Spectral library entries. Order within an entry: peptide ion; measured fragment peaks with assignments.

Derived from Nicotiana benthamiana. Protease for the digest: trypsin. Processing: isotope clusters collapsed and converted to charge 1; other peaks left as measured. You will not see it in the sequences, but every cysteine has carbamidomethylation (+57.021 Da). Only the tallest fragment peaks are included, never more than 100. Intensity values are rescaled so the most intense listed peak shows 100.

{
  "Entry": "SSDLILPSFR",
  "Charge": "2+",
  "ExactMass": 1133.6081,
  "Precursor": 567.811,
  "mz_values": [619.356,506.272,732.440,290.098,674.336,403.182,120.081,488.258,272.088,159.092,960.551,845.525,136.076,175.119,860.416,375.188,205.097,129.102,716.366,516.266,177.102,201.123,417.220,147.076,102.055,147.113,931.454,175.071,199.180,229.118,110.071,101.071,157.061,128.107,276.134,385.172,227.175,173.128,489.242,129.066,342.201,197.128,272.172,258.124,660.347,130.086,215.139,693.393,498.256,530.303,183.149,316.149,130.065,219.149,773.429,230.129,358.161,261.158,470.261,231.112,157.133,879.555,580.308,143.118,187.108,187.144,866.548,169.133,659.347,248.070,211.144,213.087,601.350,821.453,187.071,471.242,384.211,602.334,185.165,880.428,243.134,467.224,233.165,123.080,879.433,232.141,159.077,112.112,246.157,185.092,288.203,367.160,115.086,187.087,241.191,557.366,105.066,171.113,480.245,887.457],
  "intensity_values": [100,89,79,59,44,36,26,26,25,25,21,19,18,17,16,15,14,13,13,13,12,11,10,10,10,10,9,9,8,8,8,8,7,7,7,7,7,6,6,6,6,6,5,5,5,4,4,4,4,4,4,3,3,3,3,3,3,3,3,3,3,3,3,3,3,3,3,3,3,3,3,3,3,3,3,2,2,2,2,2,2,2,2,2,2,2,2,2,2,2,2,2,2,2,2,2,2,2,2,2],
  "ann": ["y5","y4","y6","b3","","b4","immonium F","y4-H2O","b3-H2O","","y8","y7","","y1","","a4","","","","b5","","internal DL-CO","","a2","","","","b2","internal LI-CO","internal DL","","","b2-H2O","","","b4-H2O","internal LI","","y4-NH3","","internal DLI","","","","","","","","b5-H2O","","internal LP-CO","internal SDL","","","","","","","","","","","","","","","","","","","internal LP","","y5-H2O","","","","","y5-NH3","","","","","","","","","","","","internal PS","","","","","","","","","",""]
}
Reliability: 0.99

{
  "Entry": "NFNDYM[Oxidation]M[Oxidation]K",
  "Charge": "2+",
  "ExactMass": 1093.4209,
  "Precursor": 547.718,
  "mz_values": [234.124,120.081,769.318,833.317,1076.573,990.365,262.119,719.273,175.119,217.097,129.102,926.371,147.113,604.246,705.317,529.296,655.276,245.092,175.087,136.076,248.161,540.248,130.065,377.185,294.148,441.183,816.290,1093.490,531.258,201.123,852.449,752.292,996.382,143.118,401.203,1030.496,130.086,197.128,862.373,591.279,200.140,296.197,214.155,1060.377,230.150,808.396,102.055,723.403,258.146,254.150,652.364,359.135,215.139,851.400,285.157,249.160,476.250,311.172,347.193,101.071,916.386,434.224,173.129,216.098,530.271,110.071,529.238,158.093,363.187,242.150,491.191,171.077,721.361,1043.349,171.113,196.145,229.118,329.183,112.087,373.208,474.749,183.114,375.223,215.103,482.183,240.134,157.133,185.129,185.092,342.109,464.193,844.283,490.697,878.486,420.223,637.265,819.387,802.394,374.171,376.161],
  "intensity_values": [100,64,55,44,34,30,26,25,24,20,20,20,19,18,15,15,15,13,13,13,12,12,12,12,12,11,10,9,9,8,8,8,7,7,6,6,6,6,6,5,5,5,5,5,5,5,5,5,4,4,4,4,4,4,4,4,4,4,3,3,3,3,3,3,3,3,3,3,3,3,3,3,3,3,3,3,3,3,3,2,2,2,2,2,2,2,2,2,2,2,2,2,2,2,2,2,2,2,2,2],
  "ann": ["a2","immonium F","y6-CH4SO","y6","","","b2","y5","","","y1-H2O","","y1","y4","","","y5-CH4SO","b2-NH3","","immonium Y","","y4-CH4SO","","y3-CH4SO","y2","y3","y6-NH3","","","","","","","","","","y1-NH3","","","","","","","","y2-CH4SO","","","","","","","b3-NH3","","","","","","","","","y7-CH4SO","","","","","","","","","","b4","","","","","","","","","","","","","","y7-NH3++","","","","","","","","y7++","","","","","","","b3"]
}
Reliability: 0.99